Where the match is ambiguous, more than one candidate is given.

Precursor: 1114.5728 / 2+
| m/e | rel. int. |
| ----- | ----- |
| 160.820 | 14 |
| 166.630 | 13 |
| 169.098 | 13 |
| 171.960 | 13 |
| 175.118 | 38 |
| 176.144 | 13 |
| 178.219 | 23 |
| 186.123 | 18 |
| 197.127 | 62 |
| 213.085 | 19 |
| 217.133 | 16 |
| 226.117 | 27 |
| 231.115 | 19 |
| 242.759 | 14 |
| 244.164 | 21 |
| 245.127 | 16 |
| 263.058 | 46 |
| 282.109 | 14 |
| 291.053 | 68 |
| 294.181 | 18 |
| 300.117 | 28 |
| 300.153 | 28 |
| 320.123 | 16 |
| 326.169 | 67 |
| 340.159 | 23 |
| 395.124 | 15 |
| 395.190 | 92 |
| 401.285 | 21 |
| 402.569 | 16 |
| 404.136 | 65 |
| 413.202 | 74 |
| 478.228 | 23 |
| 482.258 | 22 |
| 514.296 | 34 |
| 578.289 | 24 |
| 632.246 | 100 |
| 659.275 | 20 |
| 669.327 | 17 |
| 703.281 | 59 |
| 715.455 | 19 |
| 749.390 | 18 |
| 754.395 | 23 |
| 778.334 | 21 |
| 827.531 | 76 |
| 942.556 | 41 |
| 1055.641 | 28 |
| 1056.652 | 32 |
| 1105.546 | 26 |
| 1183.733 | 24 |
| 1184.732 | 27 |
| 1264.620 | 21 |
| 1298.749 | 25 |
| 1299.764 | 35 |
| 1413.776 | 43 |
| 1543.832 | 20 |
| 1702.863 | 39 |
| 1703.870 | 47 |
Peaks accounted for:
175.118,y1
401.285,y3
827.531,y7
942.556,y8
1055.641,y9
1183.733,y10
1298.749,y11
1413.776,y12
1702.863,y14
197.127,b2
326.169,b3
413.202,b4
395.190,b4-H2O
300.153,int. DLA
1056.652,y9 isotope
1184.732,y10 isotope
1703.870,y14 isotope
Candidate sequences:
  [+26.0157]-IGESIC[+57.0215]EDDKLDLALEILR (90%)
Modified residues: an acetaldehyde adduct on the N-terminus and carbamidomethylation on C6
Calculated monoisotopic mass: 2227.1406 Da
Error: -4.3 ppm
Intensity explained: 43%
Bonds covered: 12 of 18
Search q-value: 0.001
Taxon: Flavobacterium johnsoniae

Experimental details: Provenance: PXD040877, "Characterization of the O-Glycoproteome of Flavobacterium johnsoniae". Organism of origin: Flavobacterium johnsoniae UW101. Experimental condition: strain: UW101; material: soluble fraction; extract: SDS-PAGE gel bands, trypsin digest. Cleavage enzyme: trypsin. Run on Orbitrap Fusion Lumos.